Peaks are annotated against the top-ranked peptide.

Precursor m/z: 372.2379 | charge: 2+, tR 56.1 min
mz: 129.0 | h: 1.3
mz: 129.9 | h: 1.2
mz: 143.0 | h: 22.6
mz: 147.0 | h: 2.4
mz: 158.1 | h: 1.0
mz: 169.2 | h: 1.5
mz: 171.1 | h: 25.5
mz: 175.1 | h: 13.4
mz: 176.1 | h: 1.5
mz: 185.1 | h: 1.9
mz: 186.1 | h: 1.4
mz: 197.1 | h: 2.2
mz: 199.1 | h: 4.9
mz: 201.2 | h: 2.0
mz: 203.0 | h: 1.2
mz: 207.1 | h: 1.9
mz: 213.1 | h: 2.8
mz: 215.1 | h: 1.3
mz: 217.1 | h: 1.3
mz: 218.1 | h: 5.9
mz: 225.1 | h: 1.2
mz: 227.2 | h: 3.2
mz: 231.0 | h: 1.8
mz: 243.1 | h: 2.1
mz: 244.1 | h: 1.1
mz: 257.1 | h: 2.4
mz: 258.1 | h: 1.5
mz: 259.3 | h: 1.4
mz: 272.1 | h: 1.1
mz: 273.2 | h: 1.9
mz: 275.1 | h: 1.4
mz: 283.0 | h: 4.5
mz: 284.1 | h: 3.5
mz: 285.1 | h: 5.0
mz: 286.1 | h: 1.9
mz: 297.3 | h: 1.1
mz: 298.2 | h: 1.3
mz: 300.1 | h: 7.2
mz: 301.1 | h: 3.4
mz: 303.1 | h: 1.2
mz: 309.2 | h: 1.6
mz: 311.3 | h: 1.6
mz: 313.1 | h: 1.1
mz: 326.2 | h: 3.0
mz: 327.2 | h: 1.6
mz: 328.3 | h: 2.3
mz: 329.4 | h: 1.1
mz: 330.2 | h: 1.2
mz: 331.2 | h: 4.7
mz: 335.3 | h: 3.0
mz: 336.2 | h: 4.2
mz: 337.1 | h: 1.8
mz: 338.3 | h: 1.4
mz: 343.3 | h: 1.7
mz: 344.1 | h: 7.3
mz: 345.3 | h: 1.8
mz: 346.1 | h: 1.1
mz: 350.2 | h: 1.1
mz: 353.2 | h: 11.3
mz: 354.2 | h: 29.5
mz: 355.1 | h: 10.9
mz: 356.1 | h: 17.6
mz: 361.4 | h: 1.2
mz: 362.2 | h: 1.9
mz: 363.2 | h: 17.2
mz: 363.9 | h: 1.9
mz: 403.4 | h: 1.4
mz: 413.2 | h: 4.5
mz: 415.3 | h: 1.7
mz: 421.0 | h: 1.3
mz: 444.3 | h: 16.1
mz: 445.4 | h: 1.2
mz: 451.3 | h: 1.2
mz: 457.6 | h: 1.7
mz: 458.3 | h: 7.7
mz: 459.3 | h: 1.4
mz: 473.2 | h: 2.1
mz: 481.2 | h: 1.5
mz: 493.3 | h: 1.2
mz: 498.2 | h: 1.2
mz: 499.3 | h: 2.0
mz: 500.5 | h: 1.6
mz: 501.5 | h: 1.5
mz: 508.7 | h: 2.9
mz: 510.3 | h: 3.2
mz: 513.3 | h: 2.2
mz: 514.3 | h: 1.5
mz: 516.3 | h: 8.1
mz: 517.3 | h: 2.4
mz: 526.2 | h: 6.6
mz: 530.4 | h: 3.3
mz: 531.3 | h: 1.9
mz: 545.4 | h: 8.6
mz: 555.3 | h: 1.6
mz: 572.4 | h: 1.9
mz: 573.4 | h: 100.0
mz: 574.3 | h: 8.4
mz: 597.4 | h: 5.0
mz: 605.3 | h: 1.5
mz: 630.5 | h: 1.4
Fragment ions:
  147.0 y1
  218.1 y2
  331.2 y3
  444.3 y4
  573.4 y5
  171.1 b2
  300.1 b3
  413.2 b4
  526.2 b5
  597.4 b6
  143.0 a2
  363.2 prec-H2O++
  445.4 y4 isotope
  574.3 y5 isotope
Interpretation: GLELIAK - 50% or GLELLAK - 50%

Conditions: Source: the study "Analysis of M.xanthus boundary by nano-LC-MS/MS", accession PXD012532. The sample derives from Myxococcus xanthus DK 1622. Conditions of this sample: strain: DK1622; material: colony cells from interaction zone; medium: CTT agar (1.5%); pairing: wild type with wild type (non-boundary); genotype: wild type. Proteolysis was carried out with trypsin. Fragment spectra were generated by CID and measured on LTQ Orbitrap Velos. Fragments were measured at unit resolution, so match them within 0.5 m/z.